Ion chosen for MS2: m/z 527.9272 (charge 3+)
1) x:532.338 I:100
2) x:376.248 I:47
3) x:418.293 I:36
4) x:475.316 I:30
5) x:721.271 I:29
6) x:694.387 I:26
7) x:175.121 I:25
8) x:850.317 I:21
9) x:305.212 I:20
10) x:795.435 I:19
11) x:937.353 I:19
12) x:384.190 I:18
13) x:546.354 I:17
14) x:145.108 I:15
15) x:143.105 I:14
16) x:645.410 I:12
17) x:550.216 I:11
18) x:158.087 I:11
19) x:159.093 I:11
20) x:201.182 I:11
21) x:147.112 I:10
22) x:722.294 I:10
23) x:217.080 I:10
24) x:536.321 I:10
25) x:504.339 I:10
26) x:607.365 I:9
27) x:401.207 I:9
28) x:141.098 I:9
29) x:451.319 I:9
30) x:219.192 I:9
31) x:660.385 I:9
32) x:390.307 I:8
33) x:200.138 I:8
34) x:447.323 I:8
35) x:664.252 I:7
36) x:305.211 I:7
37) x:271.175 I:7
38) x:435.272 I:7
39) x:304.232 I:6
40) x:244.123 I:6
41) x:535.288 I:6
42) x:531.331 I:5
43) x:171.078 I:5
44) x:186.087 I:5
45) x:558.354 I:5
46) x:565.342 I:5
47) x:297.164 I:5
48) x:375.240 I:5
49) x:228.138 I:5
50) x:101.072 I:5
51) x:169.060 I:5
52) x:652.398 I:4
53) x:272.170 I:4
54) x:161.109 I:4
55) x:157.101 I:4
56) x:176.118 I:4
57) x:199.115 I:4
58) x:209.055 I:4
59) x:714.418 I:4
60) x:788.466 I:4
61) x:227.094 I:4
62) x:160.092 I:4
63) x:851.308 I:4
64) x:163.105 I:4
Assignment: [iTRAQ8plex]-INISEGNC[Methylthio]PER [secure]
PTMs: an iTRAQ 8-plex tag on the N-terminus and methylthio (MMTS) blocking on C8
Backbone bonds with an ion: 9 of 10
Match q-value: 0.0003
Assigned peaks:
175.121  y1 +R
401.207  y3 +PE
550.216  y4 +C[Methylthio]
664.252  y5 +N
721.271  y6 +G
850.317  y7 +E
937.353  y8 +S
418.293  b1 +[iTRAQ8plex]-I
532.338  b2 +N
384.190  y3-NH3
390.307  a1
504.339  a2
305.212  intact tag

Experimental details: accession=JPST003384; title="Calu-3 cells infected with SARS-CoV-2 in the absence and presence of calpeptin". Biological source: Homo sapiens. Recorded for this sample: strain: Calu-3; material: cells. Peptides were produced with trypsin as the protease. Acquisition instrument: TripleTOF 5600.